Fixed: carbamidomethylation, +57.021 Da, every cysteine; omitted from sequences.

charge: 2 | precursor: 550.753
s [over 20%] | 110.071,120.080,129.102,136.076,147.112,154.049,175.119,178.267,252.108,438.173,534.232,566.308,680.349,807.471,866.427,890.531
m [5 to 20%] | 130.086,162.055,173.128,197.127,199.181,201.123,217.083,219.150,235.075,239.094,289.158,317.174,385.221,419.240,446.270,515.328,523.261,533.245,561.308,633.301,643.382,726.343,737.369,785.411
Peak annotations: 866.427 -> y6+ | 120.080 -> imm(F) | 175.119 -> y1+ | 680.349 -> y5+ | 566.308 -> y4+ | 419.240 -> y3+ | 235.075 -> b2+
Putative peptide: SM[+15.9949]WNFPFR 99%
Intensity explained: 36%
Protein match: Galactose mutarotase (g.3643, A0A1B6GSJ5)
Protein positions: 90-97
Measured neutral mass: 1099.491 Da
Order not fixed by the main ion series: S1-M2, P6-F7

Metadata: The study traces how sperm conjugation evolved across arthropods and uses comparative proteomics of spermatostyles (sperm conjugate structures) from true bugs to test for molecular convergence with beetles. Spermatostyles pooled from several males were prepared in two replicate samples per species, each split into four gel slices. The sample: organism: Cuerna striata; material: spermatostyles (pooled from several males); extract: SDS-PAGE gel slice, in-gel tryptic digest; fraction: gel slice 3. The digestion used trypsin. Note that the instrument was Orbitrap Fusion Lumos.